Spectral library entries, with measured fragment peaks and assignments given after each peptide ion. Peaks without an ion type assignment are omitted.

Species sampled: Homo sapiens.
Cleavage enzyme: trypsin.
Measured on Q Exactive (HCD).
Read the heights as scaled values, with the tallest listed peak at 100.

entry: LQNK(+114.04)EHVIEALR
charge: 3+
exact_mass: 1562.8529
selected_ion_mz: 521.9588
mz_values: [110.072, 601.369, 175.119, 717.384, 488.286, 661.863, 837.496, 700.440, 102.056, 359.241, 242.150, 225.123, 716.885, 288.205, 604.842, 966.541, 653.352, 101.072, 158.093, 350.218]
intensity_values: [100, 73, 62, 46, 43, 40, 39, 33, 32, 28, 27, 26, 24, 22, 21, 19, 18, 17, 13, 12]
assignment: ["H immonium", "y5", "y1", "y11-17^2", "y4", "y10^2", "y7", "y6", "E immonium", "y3", "b2", "b2-17", "y11-18^2", "y2", "y9^2", "y8", "y10-17^2", "Q immonium", "y1-17", "internal-HVI"]
Match probability: 99%